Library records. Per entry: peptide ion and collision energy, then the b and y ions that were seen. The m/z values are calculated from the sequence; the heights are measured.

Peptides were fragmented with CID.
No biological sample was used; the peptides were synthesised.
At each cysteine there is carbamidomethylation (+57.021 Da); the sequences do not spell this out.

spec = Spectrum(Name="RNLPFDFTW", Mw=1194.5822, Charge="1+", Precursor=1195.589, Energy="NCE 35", ms2=[(384.2354, 11, "b3"), (453.2133, 2, "y3"), (481.2881, 5, "b4"), (628.3566, 48, "b5"), (715.3086, 4, "y5"), (743.3835, 999, "b6"), (812.3614, 24, "y6"), (890.4519, 17, "b7"), (925.4454, 8, "y7"), (991.4996, 33, "b8"), (1039.4884, 4, "y8")])

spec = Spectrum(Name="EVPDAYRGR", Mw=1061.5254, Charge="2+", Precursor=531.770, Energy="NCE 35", ms2=[(175.1190, 16, "y1"), (229.1183, 17, "b2"), (232.1404, 30, "y2"), (276.1561, 8, "y4 2+"), (311.6746, 915, "y5 2+"), (326.1711, 1, "b3"), (369.1881, 22, "y6 2+"), (388.2415, 54, "y3"), (416.2034, 1, "b7 2+"), (417.7145, 999, "y7 2+"), (441.1980, 5, "b4"), (444.7141, 1, "b8 2+"), (467.2487, 640, "y8 2+"), (512.2351, 3, "b5"), (551.3049, 14, "y4"), (622.3420, 62, "y5"), (675.2985, 3, "b6"), (737.3689, 16, "y6"), (831.3995, 9, "b7"), (834.4217, 86, "y7"), (888.4210, 18, "b8")])

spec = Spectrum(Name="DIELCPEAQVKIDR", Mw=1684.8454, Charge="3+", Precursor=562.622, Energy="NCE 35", ms2=[(175.1190, 7, "y1"), (202.1186, 15, "y3 2+"), (229.1183, 151, "b2"), (266.1661, 5, "y4 2+"), (290.1459, 2, "y2"), (315.7003, 20, "y5 2+"), (358.1609, 192, "b3"), (379.7296, 13, "y6 2+"), (403.2299, 9, "y3"), (415.2481, 15, "y7 2+"), (471.2449, 169, "b4"), (528.2958, 469, "y9 2+"), (531.3250, 28, "y4"), (608.3112, 362, "y10 2+"), (630.3933, 6, "y5"), (631.2756, 107, "b5"), (642.3187, 3, "b11 2+"), (664.8532, 553, "y11 2+"), (728.3284, 20, "b6"), (729.3745, 999, "y12 2+"), (758.4519, 5, "y6"), (829.4890, 11, "y7"), (857.3710, 8, "b7"), (928.4081, 19, "b8"), (1055.5844, 6, "y9"), (1155.5350, 3, "b10"), (1283.6300, 2, "b11")])

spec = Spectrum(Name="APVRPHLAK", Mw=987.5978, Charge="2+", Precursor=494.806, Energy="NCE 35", ms2=[(147.1128, 92, "y1"), (169.0972, 31, "b2"), (218.1499, 246, "y2"), (261.1634, 19, "b5 2+"), (268.1656, 31, "b3"), (283.1765, 113, "y5 2+"), (329.6928, 129, "b6 2+"), (331.2340, 191, "y3"), (361.2270, 35, "y6 2+"), (386.2348, 609, "b7 2+"), (410.7612, 58, "y7 2+"), (421.7534, 999, "b8 2+"), (424.2667, 230, "b4"), (459.2876, 482, "y8 2+"), (468.2929, 160, "y4"), (521.3195, 67, "b5"), (565.3456, 210, "y5"), (658.3784, 357, "b6"), (721.4468, 76, "y6"), (771.4624, 661, "b7"), (820.5152, 67, "y7"), (842.4995, 796, "b8"), (917.5679, 4, "y8")])

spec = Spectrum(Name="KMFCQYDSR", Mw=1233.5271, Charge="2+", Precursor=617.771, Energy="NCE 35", ms2=[(175.1190, 2, "y1"), (260.1427, 60, "b2"), (262.1510, 542, "y2"), (270.6243, 12, "y4 2+"), (284.1245, 17, "b4 2+"), (334.6536, 4, "y5 2+"), (348.1538, 22, "b5 2+"), (377.1779, 32, "y3"), (407.2112, 66, "b3"), (429.6855, 26, "b6 2+"), (487.1989, 55, "b7 2+"), (488.2031, 68, "y7 2+"), (530.7150, 33, "b8 2+"), (540.2413, 101, "y4"), (553.7233, 244, "y8 2+"), (567.2418, 96, "b4"), (668.2998, 55, "y5"), (695.3004, 15, "b5"), (828.3305, 144, "y6"), (858.3637, 45, "b6"), (973.3906, 999, "b7"), (975.3989, 301, "y7"), (1060.4226, 24, "b8"), (1106.4393, 347, "y8")])

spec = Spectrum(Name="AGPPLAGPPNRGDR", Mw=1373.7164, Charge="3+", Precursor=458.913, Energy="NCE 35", ms2=[(175.1190, 13, "y1"), (226.1186, 56, "b3"), (252.1379, 3, "y4 2+"), (290.1459, 2, "y2"), (309.1593, 2, "y5 2+"), (323.1714, 10, "b4"), (347.1674, 1, "y3"), (357.6857, 1, "y6 2+"), (406.2121, 63, "y7 2+"), (434.7228, 140, "y8 2+"), (436.2554, 57, "b5"), (470.2414, 85, "y9 2+"), (503.2685, 3, "y4"), (507.2926, 64, "b6"), (514.7855, 5, "b11 2+"), (526.7834, 71, "y10 2+"), (543.2961, 7, "b12 2+"), (564.3140, 21, "b7"), (575.3098, 999, "y11 2+"), (600.8096, 19, "b13 2+"), (617.3114, 7, "y5"), (623.8362, 562, "y12 2+"), (652.3469, 59, "y13 2+"), (714.3641, 1, "y6")])

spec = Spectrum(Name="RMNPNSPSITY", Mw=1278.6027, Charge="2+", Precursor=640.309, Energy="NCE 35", ms2=[(182.0812, 14, "y1"), (283.1288, 347, "y2"), (288.1489, 22, "b2"), (307.1474, 1, "b5 2+"), (350.6634, 2, "b6 2+"), (396.2129, 15, "y3"), (399.1898, 23, "b7 2+"), (402.1918, 135, "b3"), (442.7058, 5, "b8 2+"), (483.2449, 8, "y4"), (499.2446, 71, "b4"), (499.2478, 71, "b9 2+"), (549.7717, 999, "b10 2+"), (580.2977, 374, "y5"), (613.2875, 114, "b5"), (667.3297, 44, "y6"), (700.3195, 463, "b6"), (781.3727, 4, "y7"), (797.3723, 5, "b7"), (878.4254, 94, "y8"), (884.4043, 54, "b8"), (992.4683, 19, "y9"), (997.4884, 659, "b9"), (1098.5360, 78, "b10"), (1123.5088, 1, "y10")])